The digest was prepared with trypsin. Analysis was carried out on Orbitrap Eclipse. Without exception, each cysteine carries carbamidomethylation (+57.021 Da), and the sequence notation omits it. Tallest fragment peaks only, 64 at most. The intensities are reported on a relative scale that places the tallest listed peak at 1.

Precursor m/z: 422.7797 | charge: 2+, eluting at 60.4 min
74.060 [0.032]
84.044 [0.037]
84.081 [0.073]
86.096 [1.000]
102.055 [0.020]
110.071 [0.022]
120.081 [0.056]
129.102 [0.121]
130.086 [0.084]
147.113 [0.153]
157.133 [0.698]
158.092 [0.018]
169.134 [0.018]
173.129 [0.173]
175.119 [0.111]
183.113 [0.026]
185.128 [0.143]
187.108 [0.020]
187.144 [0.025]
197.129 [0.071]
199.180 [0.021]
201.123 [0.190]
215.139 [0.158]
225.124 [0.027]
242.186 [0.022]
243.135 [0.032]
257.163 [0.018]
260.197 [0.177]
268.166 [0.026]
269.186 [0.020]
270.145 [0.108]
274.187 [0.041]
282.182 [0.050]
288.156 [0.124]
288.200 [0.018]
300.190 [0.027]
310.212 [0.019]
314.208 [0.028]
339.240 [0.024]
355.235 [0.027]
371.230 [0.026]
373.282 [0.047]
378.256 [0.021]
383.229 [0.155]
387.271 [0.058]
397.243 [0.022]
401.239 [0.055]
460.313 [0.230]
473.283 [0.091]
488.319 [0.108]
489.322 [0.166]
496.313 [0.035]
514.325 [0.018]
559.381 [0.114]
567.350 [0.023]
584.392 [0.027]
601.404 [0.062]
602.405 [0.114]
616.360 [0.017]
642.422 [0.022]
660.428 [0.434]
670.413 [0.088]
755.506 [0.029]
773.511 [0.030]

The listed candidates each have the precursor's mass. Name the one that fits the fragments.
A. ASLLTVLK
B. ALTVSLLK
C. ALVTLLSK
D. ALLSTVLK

Result: B, ALTVSLLK. Tally of matched b and y ions: 4 for A, 8 for B, 5 for C and 6 for D.

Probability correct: 99%
Labelled peaks:
m/z 74.06: immonium T
m/z 84.08: immonium K-NH3
m/z 86.10: immonium L/I
m/z 129.10: y1-H2O
m/z 130.09: y1-NH3
m/z 147.11: y1
m/z 157.13: a2
m/z 173.13: int. TV-CO
m/z 183.11: int. TV-H2O
m/z 185.13: b2
m/z 187.11: int. VS
m/z 187.14: int. LT-CO
m/z 197.13: int. LT-H2O
m/z 201.12: int. TV
m/z 215.14: int. LT
m/z 242.19: y2-H2O
m/z 260.20: y2
m/z 268.17: b3-H2O
m/z 270.15: int. TVS-H2O
m/z 282.18: int. VSL-H2O
m/z 288.16: int. TVS
m/z 300.19: int. VSL
m/z 314.21: int. LTV
m/z 373.28: y3
m/z 378.26: y7-H2O^2
m/z 401.24: int. LTVS
m/z 460.31: y4
m/z 559.38: y5
m/z 567.35: b6-H2O
m/z 642.42: y6-H2O
m/z 660.43: y6
m/z 755.51: y7-H2O
m/z 773.51: y7